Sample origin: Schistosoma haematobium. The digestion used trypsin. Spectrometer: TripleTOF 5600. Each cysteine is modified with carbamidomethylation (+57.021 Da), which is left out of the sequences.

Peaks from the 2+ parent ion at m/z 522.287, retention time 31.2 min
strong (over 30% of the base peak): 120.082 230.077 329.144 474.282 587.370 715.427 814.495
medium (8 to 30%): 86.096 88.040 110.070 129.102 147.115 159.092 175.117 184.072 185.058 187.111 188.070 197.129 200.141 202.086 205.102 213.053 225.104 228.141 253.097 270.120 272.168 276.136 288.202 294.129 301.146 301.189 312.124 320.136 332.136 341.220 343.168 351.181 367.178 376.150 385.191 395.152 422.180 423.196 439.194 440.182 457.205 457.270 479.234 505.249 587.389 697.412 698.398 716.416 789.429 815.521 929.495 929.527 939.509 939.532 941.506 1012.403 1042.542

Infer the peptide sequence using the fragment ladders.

The 2+ precursor ion, m/z 522.287, has neutral mass 1042.559 Da.

Take water plus a proton (19.018) as the start and read the y series from the C-terminus:
y1 175.117: +156.099 = R
y2 288.202: +113.085 = L/I
y3 474.282: +186.080 = W
y4 587.370: +113.088 = L/I
y5 715.427: +128.057 = Q
y6 814.495: +99.068 = V
y7 929.527: +115.032 = D
Remainder from the last y ion to MH+: 114.04 = N

b series, read from the N-terminus, starting from a proton (1.007):
b2 230.077: +229.070 = a gap consistent with D + N
b3 329.144: +99.067 = V
b4 457.205: +128.061 = Q

Peptide matched to the spectrum: NDVQLWIR, computed mass 1042.556 Da. Telling L from I takes more than these masses.

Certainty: almost certain
Annotated peaks: 715.427 (y5); 230.077 (b2); 587.370 (y4); 814.495 (y6); 474.282 (y3); 329.144 (b3); 202.086 (a2); 698.398 (y5-NH3); 929.527 (y7); 175.117 (y1); 213.053 (b2-NH3); 86.096 (imm(L/I)); 88.040 (imm(D)); 440.182 (b4-NH3); 288.202 (y2); 159.092 (imm(W)); 341.220 (internal VQL); 301.146 (a3); 439.194 (b4-H2O); 457.205 (b4); 312.124 (b3-NH3)